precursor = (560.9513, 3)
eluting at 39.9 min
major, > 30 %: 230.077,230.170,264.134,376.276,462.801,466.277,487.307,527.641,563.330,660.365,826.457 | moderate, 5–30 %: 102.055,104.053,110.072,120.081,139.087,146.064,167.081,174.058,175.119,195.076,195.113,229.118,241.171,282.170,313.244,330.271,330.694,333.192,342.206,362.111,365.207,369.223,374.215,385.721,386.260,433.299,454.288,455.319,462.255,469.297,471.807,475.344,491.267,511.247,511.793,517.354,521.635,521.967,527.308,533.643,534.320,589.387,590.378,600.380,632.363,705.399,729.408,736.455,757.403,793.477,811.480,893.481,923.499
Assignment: [Acetyl]-MEK[TMT6plex]PPS[Phospho]PPPPPR - 99%
Modifications: acetylation on the N-terminus, a TMT 6/10/11-plex tag on K3 and phosphorylation on S6
Calculated monoisotopic mass: 1679.8309 Da
Mass error: +0.7 ppm
Share of listed intensity explained: 45%
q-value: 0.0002
Source protein: Thioredoxin reductase 3 (Txnrd3, Q99MD6)
Organism: Mus musculus
Measured neutral mass: 1679.832 Da
Order not shown by the fragments: E2-K3, P4-S6
Fragment annotation: Imm-E at 102.06, Imm-M at 104.05, a1 at 146.06, b1 at 174.06, y1 at 175.12, whole tag at 230.17, y5++ at 282.17, y6++ at 330.69, internal PPS[Phospho] at 362.11, y7-H3PO4++ at 365.21, y3 at 369.22, y4 at 466.28, y9++ at 511.25, y5 at 563.33, a3 at 632.36, b3 at 660.37, y7-H3PO4 at 729.41, y8-H3PO4 at 826.46

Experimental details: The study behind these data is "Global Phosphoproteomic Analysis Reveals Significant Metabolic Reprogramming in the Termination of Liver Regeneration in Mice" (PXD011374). The specimen is from Mus musculus. The study maps protein phosphorylation in mouse liver at day 5 after partial hepatectomy, the termination phase of liver regeneration. It compares this with control liver. Samples were TMT-labelled and pooled, fractionated by high-pH reverse-phase chromatography, and phosphopeptides were enriched before LC-MS/MS. The sample: material: liver; extract: phosphopeptides (IMAC enrichment). For digestion, trypsin was used. Precursors were fragmented using HCD; instrument: Q Exactive Plus.